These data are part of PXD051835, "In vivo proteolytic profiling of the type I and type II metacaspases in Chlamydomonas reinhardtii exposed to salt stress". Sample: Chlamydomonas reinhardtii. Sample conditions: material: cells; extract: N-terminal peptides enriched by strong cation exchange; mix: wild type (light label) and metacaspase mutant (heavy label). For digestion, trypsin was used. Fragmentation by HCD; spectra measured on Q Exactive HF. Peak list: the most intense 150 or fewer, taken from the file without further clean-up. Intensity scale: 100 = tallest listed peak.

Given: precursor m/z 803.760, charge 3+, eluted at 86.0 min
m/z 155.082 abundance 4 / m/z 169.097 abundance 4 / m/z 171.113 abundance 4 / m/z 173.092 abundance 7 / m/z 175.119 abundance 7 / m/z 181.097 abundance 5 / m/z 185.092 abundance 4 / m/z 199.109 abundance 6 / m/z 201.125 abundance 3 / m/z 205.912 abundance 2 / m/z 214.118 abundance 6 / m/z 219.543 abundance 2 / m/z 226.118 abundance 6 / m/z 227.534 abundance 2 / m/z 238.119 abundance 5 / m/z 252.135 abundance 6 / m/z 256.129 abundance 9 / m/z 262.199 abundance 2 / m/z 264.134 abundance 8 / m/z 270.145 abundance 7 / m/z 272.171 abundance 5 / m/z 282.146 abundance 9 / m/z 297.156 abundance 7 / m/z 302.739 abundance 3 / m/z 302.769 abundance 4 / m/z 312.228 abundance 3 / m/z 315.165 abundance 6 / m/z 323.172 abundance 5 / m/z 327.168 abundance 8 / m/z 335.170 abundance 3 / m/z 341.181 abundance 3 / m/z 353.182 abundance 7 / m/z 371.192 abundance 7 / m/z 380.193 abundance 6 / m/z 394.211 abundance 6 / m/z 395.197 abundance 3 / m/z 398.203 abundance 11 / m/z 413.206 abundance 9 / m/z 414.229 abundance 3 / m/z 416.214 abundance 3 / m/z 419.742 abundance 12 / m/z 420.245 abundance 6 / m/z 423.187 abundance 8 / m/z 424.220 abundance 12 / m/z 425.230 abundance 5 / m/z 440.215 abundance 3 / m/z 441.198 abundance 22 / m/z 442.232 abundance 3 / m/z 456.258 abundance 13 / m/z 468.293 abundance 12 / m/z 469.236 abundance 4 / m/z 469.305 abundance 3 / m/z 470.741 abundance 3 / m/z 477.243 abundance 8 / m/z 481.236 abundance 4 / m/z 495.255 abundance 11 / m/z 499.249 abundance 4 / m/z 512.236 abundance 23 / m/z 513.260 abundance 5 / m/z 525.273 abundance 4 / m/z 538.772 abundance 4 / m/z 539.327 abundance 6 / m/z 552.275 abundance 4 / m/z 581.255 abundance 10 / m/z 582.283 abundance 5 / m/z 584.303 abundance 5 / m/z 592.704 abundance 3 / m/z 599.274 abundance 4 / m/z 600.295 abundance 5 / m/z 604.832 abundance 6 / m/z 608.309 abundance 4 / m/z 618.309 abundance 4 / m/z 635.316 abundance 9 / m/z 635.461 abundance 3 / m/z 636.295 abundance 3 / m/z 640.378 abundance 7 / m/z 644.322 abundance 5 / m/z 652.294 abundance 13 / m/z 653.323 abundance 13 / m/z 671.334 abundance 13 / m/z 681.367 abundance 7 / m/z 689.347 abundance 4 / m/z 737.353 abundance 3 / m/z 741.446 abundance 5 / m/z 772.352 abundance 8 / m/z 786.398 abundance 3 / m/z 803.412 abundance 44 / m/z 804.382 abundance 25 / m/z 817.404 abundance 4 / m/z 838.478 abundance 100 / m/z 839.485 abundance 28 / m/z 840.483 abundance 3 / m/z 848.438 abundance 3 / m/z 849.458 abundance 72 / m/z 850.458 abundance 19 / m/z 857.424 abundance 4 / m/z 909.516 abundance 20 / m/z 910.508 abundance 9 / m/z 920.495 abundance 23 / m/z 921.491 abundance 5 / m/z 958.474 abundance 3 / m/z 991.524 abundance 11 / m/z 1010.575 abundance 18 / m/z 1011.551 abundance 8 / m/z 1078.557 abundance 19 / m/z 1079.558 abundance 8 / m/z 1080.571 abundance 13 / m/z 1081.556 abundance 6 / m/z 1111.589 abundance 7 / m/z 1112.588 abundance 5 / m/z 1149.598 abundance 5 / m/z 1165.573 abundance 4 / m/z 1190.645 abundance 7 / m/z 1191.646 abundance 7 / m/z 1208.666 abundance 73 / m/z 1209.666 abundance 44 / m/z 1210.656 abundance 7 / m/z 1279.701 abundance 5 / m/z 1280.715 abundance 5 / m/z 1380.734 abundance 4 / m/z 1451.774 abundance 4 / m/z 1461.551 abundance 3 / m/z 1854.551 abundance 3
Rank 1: AAATTTTAPATATAPTTAPTTAPVPR, secure
PTMs: none; Molecular formula: C103H173N29O37; Protein: 3'-5' exonuclease domain-containing protein (CHLRE_16g672100v5, A0A2K3CVN6); Protein positions: 719-744; Protein's organism: Chlamydomonas reinhardtii; Precursor neutral mass: 2408.258 Da
Peak labels:
175.119	y1
214.118	b3
252.135	internal-TAP-H2O
270.145	internal-TAP
272.171	y2
297.156	b4-H2O
315.165	b4
341.181	internal-TAPA
371.192	internal-TTAP
398.203	b5-H2O
416.214	b5
419.742	y8(2+)
420.245	y8(2+)+i
442.232	internal-PATAT
468.293	y4
499.249	b6-H2O
539.327	y5
600.295	b7-H2O
604.832	y12(2+)
618.309	b7
640.378	y6
671.334	b8-H2O
689.347	b8
786.398	b9
838.478	y8
839.485	y8+i
840.483	y8+2i
857.424	b10
909.516	y9
958.474	b11
1010.575	y10
1190.645	y12-H2O
1191.646	y12-H2O+i
1208.666	y12
1209.666	y12+i
1279.701	y13
1280.715	y13+i
1380.734	y14
1451.774	y15